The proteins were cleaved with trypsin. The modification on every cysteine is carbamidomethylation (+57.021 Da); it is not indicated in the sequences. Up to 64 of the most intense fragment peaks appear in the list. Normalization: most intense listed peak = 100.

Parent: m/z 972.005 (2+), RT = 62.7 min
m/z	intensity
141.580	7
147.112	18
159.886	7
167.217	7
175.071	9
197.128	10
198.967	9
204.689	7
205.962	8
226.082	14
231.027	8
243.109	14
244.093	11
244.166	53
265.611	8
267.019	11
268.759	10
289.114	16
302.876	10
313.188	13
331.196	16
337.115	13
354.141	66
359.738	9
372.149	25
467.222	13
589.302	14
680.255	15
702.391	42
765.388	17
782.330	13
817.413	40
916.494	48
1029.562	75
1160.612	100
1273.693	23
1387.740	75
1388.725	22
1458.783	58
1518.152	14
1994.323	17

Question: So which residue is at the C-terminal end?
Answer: Arginine (R)

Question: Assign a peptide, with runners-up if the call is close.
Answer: ENQLANLMIVDLNAQTR (prob. 99%)

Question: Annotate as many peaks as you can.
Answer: 589.302 -> y5 | 702.391 -> y6 | 817.413 -> y7 | 916.494 -> y8 | 1029.562 -> y9 | 1160.612 -> y10 | 1273.693 -> y11 | 1387.740 -> y12 | 1458.783 -> y13 | 244.093 -> b2 | 372.149 -> b3 | 226.082 -> b2-H2O | 354.141 -> b3-H2O | 467.222 -> b4-H2O | 765.388 -> b7-H2O | 243.109 -> int(NQ) | 313.188 -> int(QLA) | 1388.725 -> y12 isotope

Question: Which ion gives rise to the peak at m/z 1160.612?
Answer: The m/z 1160.612 peak is y10, meaning the last 10 residues (MIVDLNAQTR), charge 1+.

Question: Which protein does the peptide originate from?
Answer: Probable dihydroorotase-like protein (pyrC', O25045, Helicobacter pylori), residues 325 to 341.

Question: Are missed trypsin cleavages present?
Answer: No missed cleavages.

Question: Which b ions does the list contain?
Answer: b2 and b3.